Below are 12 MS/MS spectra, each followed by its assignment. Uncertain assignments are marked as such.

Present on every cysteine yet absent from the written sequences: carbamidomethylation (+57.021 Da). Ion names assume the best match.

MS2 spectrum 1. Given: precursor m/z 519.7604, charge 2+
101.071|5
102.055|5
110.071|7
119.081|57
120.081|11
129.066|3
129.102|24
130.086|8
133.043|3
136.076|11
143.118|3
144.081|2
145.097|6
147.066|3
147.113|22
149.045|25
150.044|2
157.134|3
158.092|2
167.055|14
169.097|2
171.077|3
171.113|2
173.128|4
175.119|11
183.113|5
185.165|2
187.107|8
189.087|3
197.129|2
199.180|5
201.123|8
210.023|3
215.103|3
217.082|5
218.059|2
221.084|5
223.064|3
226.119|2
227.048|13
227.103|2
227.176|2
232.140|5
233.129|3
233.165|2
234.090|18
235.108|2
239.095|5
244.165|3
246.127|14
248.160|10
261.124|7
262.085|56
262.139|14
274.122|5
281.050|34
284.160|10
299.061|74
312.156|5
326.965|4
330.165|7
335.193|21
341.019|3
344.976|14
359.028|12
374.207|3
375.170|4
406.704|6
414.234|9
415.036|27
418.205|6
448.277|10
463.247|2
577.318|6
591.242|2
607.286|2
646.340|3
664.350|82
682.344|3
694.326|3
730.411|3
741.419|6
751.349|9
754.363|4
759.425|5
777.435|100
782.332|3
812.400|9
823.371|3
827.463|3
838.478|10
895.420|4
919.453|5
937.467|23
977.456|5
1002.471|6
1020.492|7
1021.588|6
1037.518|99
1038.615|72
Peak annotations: 102.055: Imm-E, 129.102: y1-H2O, 130.086: y1-NH3, 133.043: Imm-C(cam), 147.113: y1, 234.090: a2, 248.160: y2, 262.085: b2, 312.156: int(ISE-H2O), 330.165: int(ISE), 335.193: y3, 375.170: b3, 448.277: y4, 577.318: y5, 591.242: b5, 646.340: y6-H2O, 664.350: y6, 759.425: y7-H2O, 777.435: y7, 919.453: y8-H2O, 937.467: y8
Ranking:
1. TCISEISTK (0.99)
Modified residues: only the fixed ones
Monoisotopic mass: 1037.5063 Da
Order not shown by the fragments: none

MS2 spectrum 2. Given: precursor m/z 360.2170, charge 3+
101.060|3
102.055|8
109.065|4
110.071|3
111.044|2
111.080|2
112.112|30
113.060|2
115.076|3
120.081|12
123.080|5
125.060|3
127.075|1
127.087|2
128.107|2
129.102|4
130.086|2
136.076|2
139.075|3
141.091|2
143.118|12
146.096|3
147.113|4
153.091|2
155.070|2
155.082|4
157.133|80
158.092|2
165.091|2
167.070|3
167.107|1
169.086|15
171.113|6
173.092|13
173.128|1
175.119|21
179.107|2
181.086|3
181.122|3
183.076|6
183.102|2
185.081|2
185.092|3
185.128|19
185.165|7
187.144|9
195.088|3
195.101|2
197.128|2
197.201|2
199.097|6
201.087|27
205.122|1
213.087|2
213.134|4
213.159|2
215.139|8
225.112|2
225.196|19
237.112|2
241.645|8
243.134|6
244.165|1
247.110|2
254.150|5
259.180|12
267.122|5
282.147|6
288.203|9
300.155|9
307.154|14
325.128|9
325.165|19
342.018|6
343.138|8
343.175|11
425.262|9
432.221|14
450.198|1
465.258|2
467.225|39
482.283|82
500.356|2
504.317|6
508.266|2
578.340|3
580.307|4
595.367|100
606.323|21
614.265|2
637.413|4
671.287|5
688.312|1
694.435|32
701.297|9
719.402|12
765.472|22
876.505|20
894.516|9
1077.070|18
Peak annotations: 102.055: Imm-E, 110.071: Imm-H, 143.118: int(AV-CO), 157.133: a2, 158.092: y1-NH3, 171.113: int(AV), 173.092: int(EA-CO), 175.119: y1, 183.076: int(EA-H2O), 185.128: b2, 185.165: int(VI-CO), 195.088: int(GH), 201.087: int(EA), 213.134: y3++, 213.159: int(VI), 215.139: int(LE-CO), 241.645: y4++, 243.134: int(LE), 282.147: int(EAV-H2O), 288.203: y2, 300.155: int(EAV), 425.262: y3, 465.258: y4-NH3, 482.283: y4, 578.340: y5-NH3, 595.367: y5, 694.435: y6, 765.472: y7, 876.505: y8-H2O, 894.516: y8
Ranking:
1. ALEAVIGHLR (0.99)
Modified residues: none
Monoisotopic mass: 1077.6295 Da
Order not shown by the fragments: A1-L2

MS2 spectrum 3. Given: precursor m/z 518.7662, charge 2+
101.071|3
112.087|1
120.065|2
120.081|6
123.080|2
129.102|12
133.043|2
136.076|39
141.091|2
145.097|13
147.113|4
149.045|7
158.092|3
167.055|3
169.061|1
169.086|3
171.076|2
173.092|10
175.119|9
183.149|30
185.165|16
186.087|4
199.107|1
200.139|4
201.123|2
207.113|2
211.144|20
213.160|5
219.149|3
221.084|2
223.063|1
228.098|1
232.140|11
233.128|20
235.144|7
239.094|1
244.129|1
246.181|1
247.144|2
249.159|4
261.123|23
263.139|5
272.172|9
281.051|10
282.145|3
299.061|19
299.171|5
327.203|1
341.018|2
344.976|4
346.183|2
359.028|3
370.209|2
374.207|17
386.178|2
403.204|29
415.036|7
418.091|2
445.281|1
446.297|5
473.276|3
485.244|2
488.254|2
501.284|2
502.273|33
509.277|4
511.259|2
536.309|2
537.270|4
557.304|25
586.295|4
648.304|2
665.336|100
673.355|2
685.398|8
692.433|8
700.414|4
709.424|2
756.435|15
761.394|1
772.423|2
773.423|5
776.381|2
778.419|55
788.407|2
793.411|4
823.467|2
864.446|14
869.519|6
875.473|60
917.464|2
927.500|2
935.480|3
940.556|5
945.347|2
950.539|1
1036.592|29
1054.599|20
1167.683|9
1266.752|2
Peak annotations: 101.071: Imm-Q, 120.081: Imm-F, 129.102: y1-H2O, 145.097: a2, 147.113: y1, 173.092: b2, 244.129: b3, 536.309: y4, 648.304: b6, 761.394: b7, 776.381: y6-NH3, 793.411: y6, 864.446: y7, 917.464: y8-H2O, 935.480: y8
Ranking:
1. TAAQEFLEK (0.90)
Modified residues: none
Monoisotopic mass: 1035.5237 Da
Order not shown by the fragments: Q4-E5

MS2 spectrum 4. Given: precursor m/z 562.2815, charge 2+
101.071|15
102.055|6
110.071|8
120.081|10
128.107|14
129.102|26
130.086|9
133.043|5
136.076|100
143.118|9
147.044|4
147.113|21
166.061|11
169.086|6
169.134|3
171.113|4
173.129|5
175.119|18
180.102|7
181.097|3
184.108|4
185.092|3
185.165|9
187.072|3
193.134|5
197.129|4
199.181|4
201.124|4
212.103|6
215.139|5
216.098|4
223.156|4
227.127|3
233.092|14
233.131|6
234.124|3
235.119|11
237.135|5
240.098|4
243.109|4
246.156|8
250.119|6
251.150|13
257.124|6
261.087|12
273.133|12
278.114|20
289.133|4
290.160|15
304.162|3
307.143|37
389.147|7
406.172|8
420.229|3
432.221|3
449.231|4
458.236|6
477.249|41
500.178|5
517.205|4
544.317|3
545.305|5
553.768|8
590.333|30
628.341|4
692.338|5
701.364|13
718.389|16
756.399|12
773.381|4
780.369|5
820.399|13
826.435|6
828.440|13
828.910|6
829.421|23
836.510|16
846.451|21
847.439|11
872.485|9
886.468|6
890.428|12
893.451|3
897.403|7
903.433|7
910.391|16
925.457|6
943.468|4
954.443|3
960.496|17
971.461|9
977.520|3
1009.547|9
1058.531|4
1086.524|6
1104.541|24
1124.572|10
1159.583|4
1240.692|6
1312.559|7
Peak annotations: 101.071: Imm-Q, 129.102: y1-H2O, 130.086: y1-NH3, 133.043: Imm-C(cam), 136.076: Imm-Y, 143.118: int(LG-CO), 147.113: y1, 171.113: int(LG), 243.109: int(NQ), 250.119: a2, 257.124: int(QQ), 261.087: b2-NH3, 278.114: b2, 289.133: y2-H2O, 307.143: y2, 389.147: b3-NH3, 406.172: b3, 420.229: y3, 477.249: y4, 517.205: b4-NH3, 553.768: parent-NH3++, 590.333: y5, 701.364: y6-NH3, 718.389: y6, 829.421: y7-NH3, 846.451: y7, 943.468: y8-NH3, 960.496: y8
Ranking:
1. YNQQLGICK (0.99)
Modified residues: only the fixed ones
Monoisotopic mass: 1122.5492 Da
Order not shown by the fragments: none

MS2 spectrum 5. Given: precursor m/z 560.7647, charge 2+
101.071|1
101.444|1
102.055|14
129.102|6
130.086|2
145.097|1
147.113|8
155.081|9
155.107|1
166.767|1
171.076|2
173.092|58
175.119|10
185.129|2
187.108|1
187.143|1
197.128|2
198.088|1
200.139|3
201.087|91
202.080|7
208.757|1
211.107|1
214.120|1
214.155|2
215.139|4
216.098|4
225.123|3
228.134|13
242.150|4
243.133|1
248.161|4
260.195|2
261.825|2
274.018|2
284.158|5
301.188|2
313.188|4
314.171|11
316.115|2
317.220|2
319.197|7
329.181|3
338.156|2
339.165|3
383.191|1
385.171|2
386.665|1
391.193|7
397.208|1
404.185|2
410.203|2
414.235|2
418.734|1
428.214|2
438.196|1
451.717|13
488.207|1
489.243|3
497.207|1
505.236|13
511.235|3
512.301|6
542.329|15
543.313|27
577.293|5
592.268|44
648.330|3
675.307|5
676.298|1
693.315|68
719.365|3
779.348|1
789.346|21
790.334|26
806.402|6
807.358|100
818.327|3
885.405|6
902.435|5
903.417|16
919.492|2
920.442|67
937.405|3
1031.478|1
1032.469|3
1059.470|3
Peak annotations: 102.055: Imm-E, 173.092: a2, 175.119: y1, 198.088: int(NT-H2O), 200.139: int(LN-CO), 201.087: b2, 202.080: int(SN), 215.139: int(EL-CO), 216.098: int(NT), 225.123: int(EL-H2O), 228.134: int(LN), 243.133: int(EL), 314.171: b3, 329.181: int(LNT), 338.156: y6-H2O++, 391.193: y3, 404.185: y7++, 410.203: b4-H2O, 428.214: b4, 451.717: y8-H2O++, 488.207: y4-NH3, 505.236: y4, 592.268: y5, 675.307: y6-H2O, 693.315: y6, 789.346: y7-H2O, 790.334: y7-NH3, 807.358: y7, 902.435: y8-H2O, 903.417: y8-NH3, 920.442: y8, 1031.478: y9-H2O
Ranking:
1. AELNTSNSER (0.99)
Modified residues: none
Monoisotopic mass: 1119.5156 Da
Order not shown by the fragments: A1-E2, S8-E9

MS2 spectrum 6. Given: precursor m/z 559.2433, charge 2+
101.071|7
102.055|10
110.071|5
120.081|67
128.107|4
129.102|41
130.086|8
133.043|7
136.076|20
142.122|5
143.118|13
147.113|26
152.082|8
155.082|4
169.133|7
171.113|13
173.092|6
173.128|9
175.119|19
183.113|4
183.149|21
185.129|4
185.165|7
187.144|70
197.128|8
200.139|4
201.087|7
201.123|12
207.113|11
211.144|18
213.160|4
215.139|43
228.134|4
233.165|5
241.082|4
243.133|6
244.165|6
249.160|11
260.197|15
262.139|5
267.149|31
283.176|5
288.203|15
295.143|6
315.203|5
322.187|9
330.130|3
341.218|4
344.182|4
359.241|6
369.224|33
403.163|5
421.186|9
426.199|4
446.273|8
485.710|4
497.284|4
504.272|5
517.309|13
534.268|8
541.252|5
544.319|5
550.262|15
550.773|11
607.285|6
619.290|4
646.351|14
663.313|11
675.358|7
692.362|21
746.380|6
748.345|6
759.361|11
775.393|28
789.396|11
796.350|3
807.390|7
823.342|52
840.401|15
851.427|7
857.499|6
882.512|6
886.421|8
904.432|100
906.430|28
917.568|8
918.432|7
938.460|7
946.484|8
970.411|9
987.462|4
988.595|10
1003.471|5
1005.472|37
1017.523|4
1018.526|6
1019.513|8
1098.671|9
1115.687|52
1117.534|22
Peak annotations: 102.055: Imm-E, 120.081: Imm-F, 129.102: y1-H2O, 130.086: y1-NH3, 133.043: Imm-C(cam), 147.113: y1, 267.149: a2, 295.143: b2, 421.186: y3, 485.710: y7++, 534.268: y4, 663.313: y5, 823.342: y6, 970.411: y7
Ranking:
1. FFCEICNK (0.50)
2. FFCELCNK (0.50)
The I/L forms fit the peaks equally well.

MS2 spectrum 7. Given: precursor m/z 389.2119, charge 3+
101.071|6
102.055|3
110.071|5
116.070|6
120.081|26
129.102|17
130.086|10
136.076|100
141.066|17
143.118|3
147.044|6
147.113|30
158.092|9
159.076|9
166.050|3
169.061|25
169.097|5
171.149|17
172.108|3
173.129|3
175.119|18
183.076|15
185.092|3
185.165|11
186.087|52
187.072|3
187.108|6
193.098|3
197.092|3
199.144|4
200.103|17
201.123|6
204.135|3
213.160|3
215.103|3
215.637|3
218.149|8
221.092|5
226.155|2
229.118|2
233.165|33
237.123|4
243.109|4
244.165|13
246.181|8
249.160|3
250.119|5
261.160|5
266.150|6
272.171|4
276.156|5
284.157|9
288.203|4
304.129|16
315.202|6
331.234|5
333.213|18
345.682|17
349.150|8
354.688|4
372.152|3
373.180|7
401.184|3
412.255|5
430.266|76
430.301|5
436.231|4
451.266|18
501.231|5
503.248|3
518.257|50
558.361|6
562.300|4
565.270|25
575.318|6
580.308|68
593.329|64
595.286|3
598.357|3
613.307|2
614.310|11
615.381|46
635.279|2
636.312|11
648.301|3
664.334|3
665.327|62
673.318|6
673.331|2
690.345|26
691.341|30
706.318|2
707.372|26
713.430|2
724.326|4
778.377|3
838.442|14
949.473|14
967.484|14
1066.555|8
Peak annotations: 102.055: Imm-E, 110.071: Imm-H, 129.102: y1-H2O, 130.086: y1-NH3, 147.113: y1, 171.149: a2, 199.144: b2, 226.155: y2-H2O, 244.165: y2, 315.202: y3, 838.442: y8, 949.473: y9-H2O, 967.484: y9, 1066.555: y10
Ranking:
1. VVESDHALAPK (0.90)
Modified residues: none
Monoisotopic mass: 1164.6139 Da
Order not shown by the fragments: S4-L8

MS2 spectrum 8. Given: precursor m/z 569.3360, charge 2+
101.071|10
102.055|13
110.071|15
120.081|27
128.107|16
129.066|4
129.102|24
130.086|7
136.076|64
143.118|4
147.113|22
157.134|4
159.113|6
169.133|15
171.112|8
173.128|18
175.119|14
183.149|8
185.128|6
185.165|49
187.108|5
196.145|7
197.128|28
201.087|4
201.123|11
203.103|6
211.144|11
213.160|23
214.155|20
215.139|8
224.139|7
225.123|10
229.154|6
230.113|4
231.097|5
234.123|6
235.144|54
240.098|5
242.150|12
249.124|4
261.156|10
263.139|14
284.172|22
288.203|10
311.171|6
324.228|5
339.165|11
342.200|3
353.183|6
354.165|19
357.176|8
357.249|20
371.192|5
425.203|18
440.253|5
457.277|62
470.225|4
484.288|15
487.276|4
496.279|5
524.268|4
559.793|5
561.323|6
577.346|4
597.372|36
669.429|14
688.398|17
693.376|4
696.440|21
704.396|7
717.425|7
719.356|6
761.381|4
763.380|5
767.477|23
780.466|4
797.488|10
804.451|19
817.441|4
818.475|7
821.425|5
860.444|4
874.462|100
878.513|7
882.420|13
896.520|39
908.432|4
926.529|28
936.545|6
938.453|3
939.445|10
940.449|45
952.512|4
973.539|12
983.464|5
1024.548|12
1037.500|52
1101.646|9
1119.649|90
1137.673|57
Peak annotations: 101.071: a1, 102.055: Imm-E, 110.071: Imm-H, 129.102: y1-H2O, 130.086: y1-NH3, 147.113: y1, 214.155: a2, 224.139: b2-H2O, 225.123: b2-NH3, 242.150: b2, 284.172: y2, 353.183: b3-H2O, 354.165: b3-NH3, 371.192: b3, 425.203: b4-NH3, 440.253: y8-NH3++, 484.288: y4, 487.276: b9-H2O++, 496.279: b9++, 524.268: b5-NH3, 597.372: y5, 696.440: y6, 767.477: y7, 878.513: y8-H2O, 896.520: y8, 973.539: b9-H2O
Ranking:
1. QLEAVLSIHK (0.99)
Modified residues: none
Monoisotopic mass: 1136.6554 Da
Order not shown by the fragments: Q1-L2, S7-I8

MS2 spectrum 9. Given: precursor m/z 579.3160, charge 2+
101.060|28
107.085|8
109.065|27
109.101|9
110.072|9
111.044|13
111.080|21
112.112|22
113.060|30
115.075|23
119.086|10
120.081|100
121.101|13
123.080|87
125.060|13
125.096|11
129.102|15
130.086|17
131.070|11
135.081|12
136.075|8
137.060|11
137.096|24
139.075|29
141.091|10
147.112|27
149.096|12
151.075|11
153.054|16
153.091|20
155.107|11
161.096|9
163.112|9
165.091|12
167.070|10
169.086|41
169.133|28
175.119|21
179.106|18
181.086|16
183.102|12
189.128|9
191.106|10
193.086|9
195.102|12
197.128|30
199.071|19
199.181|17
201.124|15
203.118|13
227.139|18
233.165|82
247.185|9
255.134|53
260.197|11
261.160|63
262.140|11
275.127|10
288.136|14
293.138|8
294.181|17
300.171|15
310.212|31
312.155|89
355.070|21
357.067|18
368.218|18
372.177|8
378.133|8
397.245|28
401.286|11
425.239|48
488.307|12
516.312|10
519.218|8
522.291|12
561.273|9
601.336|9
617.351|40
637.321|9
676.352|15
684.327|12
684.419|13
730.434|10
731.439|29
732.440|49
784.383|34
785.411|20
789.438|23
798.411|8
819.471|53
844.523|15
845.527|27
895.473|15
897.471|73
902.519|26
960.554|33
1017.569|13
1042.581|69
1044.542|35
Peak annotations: 120.081: Imm-F, 129.102: y1-H2O, 130.086: y1-NH3, 147.112: y1, 233.165: a2, 260.197: y2, 261.160: b2, 522.291: y4, 637.321: y5, 784.383: y6, 897.471: y7, 1044.542: y8
Ranking:
1. LFLFDFDLK (0.60)
2. IFLFDFDLK (0.35)
The I/L forms fit the peaks equally well.

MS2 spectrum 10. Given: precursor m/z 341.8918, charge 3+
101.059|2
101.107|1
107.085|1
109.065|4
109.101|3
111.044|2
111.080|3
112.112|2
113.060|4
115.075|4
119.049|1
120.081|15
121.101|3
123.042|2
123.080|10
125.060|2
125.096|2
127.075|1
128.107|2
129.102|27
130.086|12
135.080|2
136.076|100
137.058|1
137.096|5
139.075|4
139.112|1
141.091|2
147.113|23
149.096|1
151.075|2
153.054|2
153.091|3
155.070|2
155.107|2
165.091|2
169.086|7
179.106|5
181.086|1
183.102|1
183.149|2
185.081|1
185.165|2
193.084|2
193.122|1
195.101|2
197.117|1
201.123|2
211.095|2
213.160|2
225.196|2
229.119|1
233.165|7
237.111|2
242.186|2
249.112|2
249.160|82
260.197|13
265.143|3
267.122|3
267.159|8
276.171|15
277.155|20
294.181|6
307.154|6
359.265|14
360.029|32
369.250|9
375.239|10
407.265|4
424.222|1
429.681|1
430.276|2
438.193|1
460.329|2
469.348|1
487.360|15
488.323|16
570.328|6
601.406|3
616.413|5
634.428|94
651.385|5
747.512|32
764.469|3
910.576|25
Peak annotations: 101.107: Imm-K, 120.081: Imm-F, 129.102: y1-H2O, 130.086: y1-NH3, 136.076: Imm-Y, 147.113: y1, 185.165: int(VL-CO), 213.160: int(VL), 242.186: y2-H2O, 249.160: a2, 260.197: y2, 276.171: int(FK), 277.155: b2, 359.265: y3, 375.239: int(FKV), 424.222: int(YIF), 430.276: b7-H2O++, 469.348: y4-H2O, 487.360: y4, 488.323: int(IFKV), 634.428: y5, 747.512: y6, 764.469: b6, 910.576: y7
Ranking:
1. IYIFKVLK (0.99)
Modified residues: none
Monoisotopic mass: 1022.6528 Da
Order not shown by the fragments: none

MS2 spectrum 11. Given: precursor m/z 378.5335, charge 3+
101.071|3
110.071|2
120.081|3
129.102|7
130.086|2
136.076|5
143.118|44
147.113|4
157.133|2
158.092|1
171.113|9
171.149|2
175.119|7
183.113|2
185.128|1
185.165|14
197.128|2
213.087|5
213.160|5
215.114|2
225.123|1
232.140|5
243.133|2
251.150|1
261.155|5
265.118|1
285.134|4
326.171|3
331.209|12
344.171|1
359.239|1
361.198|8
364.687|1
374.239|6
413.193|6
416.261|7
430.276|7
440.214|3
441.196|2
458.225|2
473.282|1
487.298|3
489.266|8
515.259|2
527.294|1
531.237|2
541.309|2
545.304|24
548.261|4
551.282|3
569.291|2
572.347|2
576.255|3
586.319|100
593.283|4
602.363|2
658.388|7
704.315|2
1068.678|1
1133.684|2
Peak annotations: 101.071: Imm-Q, 110.071: Imm-H, 120.081: Imm-F, 136.076: Imm-Y, 158.092: y1-NH3, 175.119: y1, 215.114: y2-NH3, 232.140: y2, 285.134: b2, 331.209: y3, 413.193: b3, 430.276: y4, 541.309: y5-NH3, 548.261: a4, 576.255: b4, 704.315: b5
Ranking:
1. FHQYQVVGR (0.99)
Modified residues: none
Monoisotopic mass: 1132.5778 Da
Order not shown by the fragments: F1-H2

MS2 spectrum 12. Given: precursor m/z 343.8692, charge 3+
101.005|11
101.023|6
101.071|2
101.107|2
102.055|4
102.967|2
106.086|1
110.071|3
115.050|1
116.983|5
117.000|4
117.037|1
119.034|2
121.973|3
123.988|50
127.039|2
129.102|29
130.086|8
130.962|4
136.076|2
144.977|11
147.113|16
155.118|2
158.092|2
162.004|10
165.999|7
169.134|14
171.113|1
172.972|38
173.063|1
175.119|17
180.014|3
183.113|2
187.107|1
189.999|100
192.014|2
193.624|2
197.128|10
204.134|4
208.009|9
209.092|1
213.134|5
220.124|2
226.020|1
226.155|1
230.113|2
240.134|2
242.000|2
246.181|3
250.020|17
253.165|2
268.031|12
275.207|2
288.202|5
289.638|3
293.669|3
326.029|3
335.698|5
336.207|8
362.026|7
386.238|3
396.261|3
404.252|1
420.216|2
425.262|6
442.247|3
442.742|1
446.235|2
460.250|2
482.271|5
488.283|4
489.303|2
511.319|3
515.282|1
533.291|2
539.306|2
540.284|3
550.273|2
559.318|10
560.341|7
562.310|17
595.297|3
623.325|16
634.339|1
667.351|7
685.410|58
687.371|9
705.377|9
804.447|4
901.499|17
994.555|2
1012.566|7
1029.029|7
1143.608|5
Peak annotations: 101.107: a1, 102.055: Imm-E, 129.102: y1-H2O, 130.086: y1-NH3, 147.113: y1, 193.624: y3-H2O++, 226.155: b2, 275.207: y2, 386.238: y3-H2O, 396.261: b4, 404.252: y3, 442.247: b8++, 442.742: y8-NH3++, 515.282: y4-H2O, 533.291: y4, 634.339: y5, 687.371: y6-H2O, 705.377: y6, 804.447: y7, 901.499: y8
Ranking:
1. KPVATEEKK (0.90)
Modified residues: none
Monoisotopic mass: 1028.5866 Da
Order not shown by the fragments: none

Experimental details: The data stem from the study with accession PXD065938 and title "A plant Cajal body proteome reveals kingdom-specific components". Sampled organism(s): Nicotiana benthamiana. Proteolytic enzyme: trypsin. Processing: isotope clusters collapsed and converted to charge 1; other peaks left as measured.